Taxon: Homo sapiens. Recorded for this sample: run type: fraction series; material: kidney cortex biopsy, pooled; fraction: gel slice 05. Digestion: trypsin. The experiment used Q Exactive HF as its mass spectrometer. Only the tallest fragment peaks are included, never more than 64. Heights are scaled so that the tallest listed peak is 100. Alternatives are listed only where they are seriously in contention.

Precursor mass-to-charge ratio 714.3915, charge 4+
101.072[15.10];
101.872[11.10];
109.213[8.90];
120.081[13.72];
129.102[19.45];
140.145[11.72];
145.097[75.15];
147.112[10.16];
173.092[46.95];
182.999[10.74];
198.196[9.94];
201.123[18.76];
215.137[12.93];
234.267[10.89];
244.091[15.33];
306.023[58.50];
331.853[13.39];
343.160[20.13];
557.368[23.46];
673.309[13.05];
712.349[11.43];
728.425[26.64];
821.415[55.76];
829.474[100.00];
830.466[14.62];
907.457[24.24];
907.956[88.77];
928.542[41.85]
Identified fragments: 829.474 -> y(8); 145.097 -> a(2); 173.092 -> b(2); 928.542 -> y(9); 728.425 -> y(7); 907.457 -> b(16)++; 557.368 -> y(5); 343.160 -> internal VDQ; 129.102 -> y(1)-H2O; 201.123 -> internal VT; 244.091 -> internal DQ; 101.072 -> Q immonium; 673.309 -> b(6); 147.112 -> y(1)
Sequence: TALEEEIKSKVDQVQDIVTGNPTVIK - fairly confident, 90%
Bonds covered: 8 of 25 | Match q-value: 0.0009 | From protein: Ras GTPase-activating-like protein IQGAP2 (IQGAP2, Q13576) | Organism: Homo sapiens | Neutral mass: 2853.537 Da | Order taken from the database: T1-A2, L3-E6, I7-D16, G20-N21, P22-I25